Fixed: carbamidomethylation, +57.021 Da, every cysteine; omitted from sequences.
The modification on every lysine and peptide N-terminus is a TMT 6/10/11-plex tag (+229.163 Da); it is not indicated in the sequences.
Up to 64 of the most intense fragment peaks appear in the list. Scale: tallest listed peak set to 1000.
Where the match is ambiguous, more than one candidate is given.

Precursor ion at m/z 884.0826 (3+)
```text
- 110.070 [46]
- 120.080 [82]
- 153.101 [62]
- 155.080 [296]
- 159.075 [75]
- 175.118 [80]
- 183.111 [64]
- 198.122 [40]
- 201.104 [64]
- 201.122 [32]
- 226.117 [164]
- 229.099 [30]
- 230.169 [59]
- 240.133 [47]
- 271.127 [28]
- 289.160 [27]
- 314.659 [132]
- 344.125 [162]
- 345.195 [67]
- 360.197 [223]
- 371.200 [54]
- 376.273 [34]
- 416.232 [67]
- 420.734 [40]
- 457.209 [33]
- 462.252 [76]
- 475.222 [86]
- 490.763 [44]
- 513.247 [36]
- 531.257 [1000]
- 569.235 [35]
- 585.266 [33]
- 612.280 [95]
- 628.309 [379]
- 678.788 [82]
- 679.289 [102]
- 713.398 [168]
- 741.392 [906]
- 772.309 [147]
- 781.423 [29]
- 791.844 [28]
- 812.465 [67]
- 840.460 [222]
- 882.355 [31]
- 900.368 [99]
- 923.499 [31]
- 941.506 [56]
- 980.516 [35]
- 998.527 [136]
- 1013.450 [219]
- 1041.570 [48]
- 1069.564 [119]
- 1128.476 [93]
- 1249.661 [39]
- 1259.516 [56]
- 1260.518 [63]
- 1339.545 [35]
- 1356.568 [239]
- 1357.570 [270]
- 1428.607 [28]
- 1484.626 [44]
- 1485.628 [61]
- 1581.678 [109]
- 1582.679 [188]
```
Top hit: DADPLVTGAPGAPMDLQCHDANR
Probability: 99%
Modified residues: only the fixed ones | Calculated monoisotopic mass: 2649.2478 Da | Intensity explained: 90% | Bond coverage: 21 of 22 | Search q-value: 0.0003 | Neutral mass: 2649.226 Da
Peak annotations: 110.070 (imm(H)) | 155.080 (int PG) | 159.075 (int TG) | 175.118 (y1) | 183.111 (int VT-H2O) | 201.104 (int PM-CO) | 201.122 (int VT) | 226.117 (int GAP) | 229.099 (int PM) | 230.169 (tag ion) | 289.160 (y2) | 344.125 (int PMD) | 345.195 (b1) | 360.197 (y3) | 416.232 (b2) | 457.209 (y4-H2O) | 475.222 (y4) | 513.247 (b3-H2O) | 531.257 (b3) | 569.235 (int PGAPMD) | 585.266 (int PMDLQ) | 612.280 (y5) | 628.309 (b4) | 678.788 (y11++) | 679.289 (y11++ isotope) | 713.398 (a5) | 741.392 (b5) | 772.309 (y6) | 812.465 (a6) | 840.460 (b6) | 882.355 (y7-H2O) | 900.368 (y7) | 923.499 (b7-H2O) | 941.506 (b7) | 980.516 (b8-H2O) | 998.527 (b8) | 1013.450 (y8) | 1041.570 (a9) | 1069.564 (b9) | 1128.476 (y9) | 1259.516 (y10) | 1260.518 (y10 isotope) | 1339.545 (y11-NH3) | 1356.568 (y11) | 1357.570 (y11 isotope) | 1484.626 (y13) | 1485.628 (y13 isotope) | 1581.678 (y14) | 1582.679 (y14 isotope)

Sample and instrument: The enzyme used for digestion was trypsin. Fragmentation = HCD.